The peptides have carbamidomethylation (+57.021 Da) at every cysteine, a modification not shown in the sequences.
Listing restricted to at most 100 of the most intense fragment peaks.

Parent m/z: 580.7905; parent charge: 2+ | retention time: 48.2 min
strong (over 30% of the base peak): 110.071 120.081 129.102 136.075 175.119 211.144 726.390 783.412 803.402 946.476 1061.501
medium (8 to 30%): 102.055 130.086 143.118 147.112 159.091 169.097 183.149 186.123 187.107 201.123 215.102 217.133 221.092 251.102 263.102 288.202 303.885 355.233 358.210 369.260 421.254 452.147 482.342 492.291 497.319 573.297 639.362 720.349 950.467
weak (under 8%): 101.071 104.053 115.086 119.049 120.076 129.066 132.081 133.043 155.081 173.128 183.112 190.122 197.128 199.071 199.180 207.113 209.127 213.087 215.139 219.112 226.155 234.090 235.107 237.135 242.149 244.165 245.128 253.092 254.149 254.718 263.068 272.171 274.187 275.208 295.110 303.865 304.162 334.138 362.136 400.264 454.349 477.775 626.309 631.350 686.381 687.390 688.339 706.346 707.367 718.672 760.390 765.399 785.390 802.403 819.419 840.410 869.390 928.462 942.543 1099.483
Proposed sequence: VDYGSFAFVR
Probability correct: 99%
Mods: none; Formula: C55H77N13O15; Monoisotopic mass: 1159.5662 Da; Error: +0.2 ppm; Species: Homo sapiens
Annotation:
m/z 175.119: y1 +R
m/z 274.187: y2 +V
m/z 421.254: y3 +F
m/z 492.291: y4 +A
m/z 639.362: y5 +F
m/z 726.390: y6 +S
m/z 783.412: y7 +G
m/z 946.476: y8 +Y
m/z 1061.501: y9 +D
m/z 215.102: b2 +VD
m/z 765.399: y7-H2O
m/z 928.462: y8-H2O
m/z 187.107: a2
m/z 207.113: internal-SF-CO
m/z 219.112: internal-FA
m/z 221.092: internal-YG
m/z 235.107: internal-SF
m/z 120.081: immonium F
m/z 136.075: immonium Y

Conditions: In terms of species, the sample is from Homo sapiens. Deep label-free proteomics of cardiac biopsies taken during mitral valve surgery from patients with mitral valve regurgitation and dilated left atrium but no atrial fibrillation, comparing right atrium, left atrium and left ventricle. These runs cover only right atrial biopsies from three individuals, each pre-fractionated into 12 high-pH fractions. Recorded for this sample: material: right atrium biopsy; clinical group: mitral valve regurgitation; fraction: 3. The protease here was trypsin. Note that the data were acquired on Q Exactive with HCD fragmentation.